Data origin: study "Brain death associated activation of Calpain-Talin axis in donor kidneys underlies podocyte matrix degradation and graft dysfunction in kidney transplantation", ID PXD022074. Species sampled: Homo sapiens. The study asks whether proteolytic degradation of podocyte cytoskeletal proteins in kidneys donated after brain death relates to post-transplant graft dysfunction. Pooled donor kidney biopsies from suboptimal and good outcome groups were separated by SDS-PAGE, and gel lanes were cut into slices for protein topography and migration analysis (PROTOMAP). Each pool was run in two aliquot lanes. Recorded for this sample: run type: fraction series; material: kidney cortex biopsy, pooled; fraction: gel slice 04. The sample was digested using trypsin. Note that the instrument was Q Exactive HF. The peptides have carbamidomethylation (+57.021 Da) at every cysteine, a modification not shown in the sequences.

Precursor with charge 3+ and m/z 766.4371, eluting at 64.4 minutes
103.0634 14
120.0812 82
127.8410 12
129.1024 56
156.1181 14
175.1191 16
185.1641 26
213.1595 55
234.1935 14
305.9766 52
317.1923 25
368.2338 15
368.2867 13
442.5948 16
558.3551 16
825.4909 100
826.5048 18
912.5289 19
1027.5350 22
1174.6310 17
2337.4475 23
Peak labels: 120.0812 is Imm-F, 175.1191 is y1, 185.1641 is a2, 213.1595 is b2, 317.1923 is y3, 825.4909 is y8, 912.5289 is y9, 1027.5350 is y10, 1174.6310 is y11
Interpretation: VLVLDKGVVAEFDSPANLIAAR
Match probability: 90%
Chemical formula: C104H173N27O31
Calculated mass: 2296.2791 Da
Error: +4.5 ppm
Cleavages seen: 7 of 21
From protein: ATP-binding cassette sub-family C member 3 (ABCC3, O15438)
Position in protein: 1493-1514
Precursor neutral mass: 2296.289 Da
Stretches of unproven order: V1-L2, V3-E11, P15-I19